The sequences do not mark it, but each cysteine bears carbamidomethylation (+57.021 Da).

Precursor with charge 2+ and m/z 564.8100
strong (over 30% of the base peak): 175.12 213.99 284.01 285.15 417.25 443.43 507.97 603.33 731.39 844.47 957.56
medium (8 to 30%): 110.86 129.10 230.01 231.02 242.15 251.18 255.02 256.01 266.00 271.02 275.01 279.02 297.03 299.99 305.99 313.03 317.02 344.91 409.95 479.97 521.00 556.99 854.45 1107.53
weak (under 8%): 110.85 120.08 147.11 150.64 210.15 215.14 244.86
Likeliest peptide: [+42.0106]-ELLQWLER
Probability: 0.99
Formula: C52H81N13O15; Calculated mass: 1127.5975 Da; Matched intensity: 43%; Bonds covered: 6 of 7; Source protein: Insulin-like 3 (INSL3, P51460); Residues: 65-72; Taxon: Homo sapiens
Matched peaks:
175.12,y1
417.25,y3
603.33,y4
731.39,y5
844.47,y6
957.56,y7
285.15,b2
242.15,LQ internal

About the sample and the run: The sample analysed here came from Homo sapiens. Peptides were produced with trypsin as the protease. Note that fragmentation was by HCD.